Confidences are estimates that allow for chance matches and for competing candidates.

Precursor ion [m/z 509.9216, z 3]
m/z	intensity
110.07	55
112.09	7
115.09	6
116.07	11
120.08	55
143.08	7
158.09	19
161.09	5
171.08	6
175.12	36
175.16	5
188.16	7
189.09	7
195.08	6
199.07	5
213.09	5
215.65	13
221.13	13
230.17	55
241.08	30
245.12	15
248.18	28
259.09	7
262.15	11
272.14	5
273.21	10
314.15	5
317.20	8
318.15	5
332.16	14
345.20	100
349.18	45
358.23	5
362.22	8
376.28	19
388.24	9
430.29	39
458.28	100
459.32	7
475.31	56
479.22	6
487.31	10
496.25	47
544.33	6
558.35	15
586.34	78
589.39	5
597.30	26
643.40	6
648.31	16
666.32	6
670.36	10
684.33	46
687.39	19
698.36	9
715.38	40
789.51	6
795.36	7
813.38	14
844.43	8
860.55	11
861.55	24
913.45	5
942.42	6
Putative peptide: [TMT6plex]-DIQEESTFSSR
Match probability: 99%
Elemental formula: C61[13C]4H103N16[15N]O25 | Calculated monoisotopic mass: 1526.7416 Da | Bond coverage: 10 of 10 | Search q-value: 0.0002 | Measured neutral mass: 1526.743 Da | Order not shown by the fragments: none
Annotation:
345.20 b1
458.28 b2
586.34 b3
120.08 immonium F
230.17 intact tag
496.25 y4
684.33 y6
349.18 y3
715.38 b4
430.29 a2
175.12 y1
241.08 int. EE-H2O
597.30 y5
687.39 a4
158.09 y1-NH3
245.12 y2-NH3
558.35 a3
332.16 y3-NH3
813.38 y7
262.15 y2
698.36 b4-NH3
317.20 a1
844.43 b5
795.36 y7-H2O
189.09 int. ST
259.09 int. EE
112.09 immonium R-NH3
942.42 y8
171.08 int. ST-H2O
479.22 y4-NH3
666.32 y6-H2O
161.09 int. ST-CO
913.45 b6-H2O

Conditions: The analysed material came from Homo sapiens. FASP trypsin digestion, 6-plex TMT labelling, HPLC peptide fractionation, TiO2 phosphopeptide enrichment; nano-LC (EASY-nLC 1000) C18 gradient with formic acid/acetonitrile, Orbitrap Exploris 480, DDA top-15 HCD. Digestion was done with trypsin. Fragmentation | HCD.